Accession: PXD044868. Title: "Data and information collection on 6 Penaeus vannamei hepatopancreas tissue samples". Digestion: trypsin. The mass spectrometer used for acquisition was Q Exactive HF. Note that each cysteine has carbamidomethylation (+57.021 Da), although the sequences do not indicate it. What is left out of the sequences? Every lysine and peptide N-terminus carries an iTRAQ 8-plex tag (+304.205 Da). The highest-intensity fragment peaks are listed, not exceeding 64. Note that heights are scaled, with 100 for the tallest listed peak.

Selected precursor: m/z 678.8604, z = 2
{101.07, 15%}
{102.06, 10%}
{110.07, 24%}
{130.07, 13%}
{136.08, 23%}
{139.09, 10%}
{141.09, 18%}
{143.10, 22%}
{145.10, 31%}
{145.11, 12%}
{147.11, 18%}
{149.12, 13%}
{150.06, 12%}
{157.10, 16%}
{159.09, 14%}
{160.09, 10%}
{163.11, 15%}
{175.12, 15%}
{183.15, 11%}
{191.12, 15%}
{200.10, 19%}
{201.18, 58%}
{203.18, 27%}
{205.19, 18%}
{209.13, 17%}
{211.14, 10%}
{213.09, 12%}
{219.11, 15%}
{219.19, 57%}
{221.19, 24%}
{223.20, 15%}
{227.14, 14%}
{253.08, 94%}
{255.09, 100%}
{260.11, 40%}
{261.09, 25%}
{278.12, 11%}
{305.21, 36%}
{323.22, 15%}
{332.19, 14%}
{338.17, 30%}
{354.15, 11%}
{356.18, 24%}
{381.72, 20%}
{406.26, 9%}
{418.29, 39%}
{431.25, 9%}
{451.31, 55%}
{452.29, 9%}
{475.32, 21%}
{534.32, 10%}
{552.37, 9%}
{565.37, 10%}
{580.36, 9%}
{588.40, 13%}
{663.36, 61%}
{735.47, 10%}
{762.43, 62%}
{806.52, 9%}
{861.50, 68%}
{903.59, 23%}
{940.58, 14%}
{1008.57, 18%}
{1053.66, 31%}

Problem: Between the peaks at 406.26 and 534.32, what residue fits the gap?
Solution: The two peaks differ by 128.06; this matches glutamine (Q), residue mass 128.06.

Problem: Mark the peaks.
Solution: b5 at 861.50; b4 at 762.43; b3 at 663.36; y2-H2O at 260.11; y2-NH3 at 261.09; b6 at 1008.57; Imm-Q at 101.07; y1 at 150.06; y2 at 278.12; Imm-E at 102.06; b2 at 534.32; b1 at 406.26

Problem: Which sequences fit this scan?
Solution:
  TQEVVFAQM (confidence 0.99)

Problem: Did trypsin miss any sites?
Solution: Zero missed sites.